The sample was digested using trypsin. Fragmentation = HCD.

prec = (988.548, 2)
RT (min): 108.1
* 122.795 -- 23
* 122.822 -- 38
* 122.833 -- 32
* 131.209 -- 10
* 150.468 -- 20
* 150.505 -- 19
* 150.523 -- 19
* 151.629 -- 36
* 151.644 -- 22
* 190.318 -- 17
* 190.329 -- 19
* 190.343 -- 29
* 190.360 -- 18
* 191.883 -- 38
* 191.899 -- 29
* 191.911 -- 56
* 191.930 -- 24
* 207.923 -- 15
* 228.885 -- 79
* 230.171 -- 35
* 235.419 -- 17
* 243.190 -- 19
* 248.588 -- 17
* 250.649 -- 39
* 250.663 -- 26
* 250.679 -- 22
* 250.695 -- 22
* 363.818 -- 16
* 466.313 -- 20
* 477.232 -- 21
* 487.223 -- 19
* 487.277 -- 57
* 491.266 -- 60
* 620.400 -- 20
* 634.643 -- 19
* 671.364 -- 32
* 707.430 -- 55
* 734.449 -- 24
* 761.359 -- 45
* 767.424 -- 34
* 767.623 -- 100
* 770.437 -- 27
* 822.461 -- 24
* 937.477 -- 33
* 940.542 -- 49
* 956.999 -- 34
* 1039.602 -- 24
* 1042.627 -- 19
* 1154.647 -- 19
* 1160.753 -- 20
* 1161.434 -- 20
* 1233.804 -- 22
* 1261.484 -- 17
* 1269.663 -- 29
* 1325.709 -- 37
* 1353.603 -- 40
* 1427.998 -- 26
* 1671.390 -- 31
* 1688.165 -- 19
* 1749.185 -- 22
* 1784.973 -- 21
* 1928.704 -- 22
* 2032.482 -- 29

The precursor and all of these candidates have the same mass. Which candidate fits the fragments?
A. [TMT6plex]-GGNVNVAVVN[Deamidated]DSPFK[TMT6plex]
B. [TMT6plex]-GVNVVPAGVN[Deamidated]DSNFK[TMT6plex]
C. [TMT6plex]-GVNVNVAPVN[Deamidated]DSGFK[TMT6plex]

Chosen: A ([TMT6plex]-GGNVNVAVVN[Deamidated]DSPFK[TMT6plex]). b and y ions matched to peaks: 10 for A, 0 for B and 0 for C.

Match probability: 0.99
Peak identities:
  230.17 cleaved tag
  620.40 y3
  671.36 b5
  707.43 y4
  770.44 b6
  822.46 y5
  937.48 y6
  940.54 b8
  1039.60 b9
  1154.65 b10
  1269.66 b11